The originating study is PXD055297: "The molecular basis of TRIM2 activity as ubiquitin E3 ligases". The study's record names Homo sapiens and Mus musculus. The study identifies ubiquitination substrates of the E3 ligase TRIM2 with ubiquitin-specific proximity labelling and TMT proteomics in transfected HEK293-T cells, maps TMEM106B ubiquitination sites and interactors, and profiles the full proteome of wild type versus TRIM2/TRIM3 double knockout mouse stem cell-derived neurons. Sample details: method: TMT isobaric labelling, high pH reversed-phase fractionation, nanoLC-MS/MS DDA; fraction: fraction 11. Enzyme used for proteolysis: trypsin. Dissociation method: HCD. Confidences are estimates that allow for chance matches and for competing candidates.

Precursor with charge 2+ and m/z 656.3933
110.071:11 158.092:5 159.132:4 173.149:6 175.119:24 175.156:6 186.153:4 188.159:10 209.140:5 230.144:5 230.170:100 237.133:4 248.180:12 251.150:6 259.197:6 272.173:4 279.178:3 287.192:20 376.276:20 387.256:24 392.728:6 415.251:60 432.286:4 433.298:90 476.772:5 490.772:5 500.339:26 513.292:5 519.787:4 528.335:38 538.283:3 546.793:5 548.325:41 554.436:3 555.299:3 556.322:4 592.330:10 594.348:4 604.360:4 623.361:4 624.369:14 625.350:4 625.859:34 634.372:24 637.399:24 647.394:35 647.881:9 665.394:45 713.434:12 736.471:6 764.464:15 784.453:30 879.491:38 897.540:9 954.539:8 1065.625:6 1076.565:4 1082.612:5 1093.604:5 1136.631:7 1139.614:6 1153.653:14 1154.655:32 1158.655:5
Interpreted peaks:
imm. H: 110.071
internal-HV-CO: 209.140
cleaved tag: 230.170
internal-HV: 237.133
internal-LH: 251.150
a1: 259.197
b1: 287.192
y1: 376.276
a2: 387.256
y5^2: 392.728
b2: 415.251
y2: 433.298
a3: 500.339
b3: 528.335
y3: 548.325
a4: 637.399
y4: 647.394
p-NH3^2: 647.881
b4: 665.394
a5: 736.471
b5: 764.464
y5: 784.453
b6: 879.491
y6: 897.540
Sequence: [TMT6plex]-GQLHVDGK[TMT6plex]
Confidence in the match: high, 99%
Alternative assignments: n/a
Calculated monoisotopic mass: 1310.7712 Da | Precursor error: +0.6 ppm | Bonds covered: 7 of 7 | Neutral mass: 1310.772 Da